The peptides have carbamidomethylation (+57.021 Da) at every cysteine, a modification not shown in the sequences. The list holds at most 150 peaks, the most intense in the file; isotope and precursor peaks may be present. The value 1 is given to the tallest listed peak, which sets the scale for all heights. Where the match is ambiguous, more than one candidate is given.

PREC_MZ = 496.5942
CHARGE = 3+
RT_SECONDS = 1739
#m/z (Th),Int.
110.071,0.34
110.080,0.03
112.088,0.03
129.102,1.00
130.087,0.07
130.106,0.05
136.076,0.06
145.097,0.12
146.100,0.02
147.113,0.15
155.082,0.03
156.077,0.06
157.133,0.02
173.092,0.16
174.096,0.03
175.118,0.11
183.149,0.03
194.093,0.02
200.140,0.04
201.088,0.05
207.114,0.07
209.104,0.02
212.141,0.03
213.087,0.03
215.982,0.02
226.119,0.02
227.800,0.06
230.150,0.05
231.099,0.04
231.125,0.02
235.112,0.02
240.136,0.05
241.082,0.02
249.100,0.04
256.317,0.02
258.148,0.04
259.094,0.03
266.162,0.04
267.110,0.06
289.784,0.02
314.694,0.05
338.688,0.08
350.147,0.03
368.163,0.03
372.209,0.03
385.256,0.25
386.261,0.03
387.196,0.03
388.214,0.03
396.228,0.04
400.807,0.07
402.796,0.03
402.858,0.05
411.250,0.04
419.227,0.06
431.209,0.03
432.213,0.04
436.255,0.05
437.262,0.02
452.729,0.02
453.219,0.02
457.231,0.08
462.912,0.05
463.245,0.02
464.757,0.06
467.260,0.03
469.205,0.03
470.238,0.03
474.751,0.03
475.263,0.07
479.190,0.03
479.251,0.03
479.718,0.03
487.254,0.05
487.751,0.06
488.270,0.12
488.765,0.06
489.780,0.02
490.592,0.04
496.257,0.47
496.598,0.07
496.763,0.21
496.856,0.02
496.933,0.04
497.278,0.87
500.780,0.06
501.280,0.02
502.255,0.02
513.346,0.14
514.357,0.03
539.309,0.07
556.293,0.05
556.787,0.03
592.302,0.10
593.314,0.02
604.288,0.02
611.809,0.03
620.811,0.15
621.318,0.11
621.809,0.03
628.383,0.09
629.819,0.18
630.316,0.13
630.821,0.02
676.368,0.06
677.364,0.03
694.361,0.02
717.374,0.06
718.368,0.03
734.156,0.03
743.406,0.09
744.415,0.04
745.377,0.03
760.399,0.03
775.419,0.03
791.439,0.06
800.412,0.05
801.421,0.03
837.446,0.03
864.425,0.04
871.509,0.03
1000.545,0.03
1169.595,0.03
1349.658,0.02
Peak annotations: 112.088 -> immonium R-NH3, 175.118 -> y1, 212.141 -> b2-H2O, 230.150 -> b2, 314.694 -> y5²⁺, 372.209 -> y6²⁺, 385.256 -> y3, 386.261 -> y3 M+1, 436.255 -> y7²⁺, 462.912 -> y11³⁺, 463.245 -> y11³⁺ M+1, 487.254 -> int(KDDK), 490.592 -> p-H2O³⁺, 496.598 -> p³⁺, 496.933 -> p³⁺ M+1, 500.780 -> y8²⁺, 501.280 -> y8²⁺ M+1, 513.346 -> y4, 556.293 -> y9-H2O²⁺, 556.787 -> y9-NH3²⁺, 620.811 -> y10-H2O²⁺, 621.318 -> y10-H2O²⁺ M+1, 628.383 -> y5, 629.819 -> y10²⁺, 630.316 -> y10²⁺ M+1, 630.821 -> y10²⁺ M+2, 743.406 -> y6, 744.415 -> y6 M+1, 745.377 -> b6, 871.509 -> y7, 1000.545 -> y8
Best match: TKEEEKDDKPIR (confident, 99%)
Formula: C62H106N18O24
Monoisotopic mass: 1486.7627 Da
Mass error: -1.3 ppm
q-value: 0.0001
Precursor neutral mass: 1486.761 Da

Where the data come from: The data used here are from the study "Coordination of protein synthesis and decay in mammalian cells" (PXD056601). Sample: Mus musculus. Peptides were generated by digestion with trypsin. MS/MS on Orbitrap Exploris 480, fragmentation by HCD.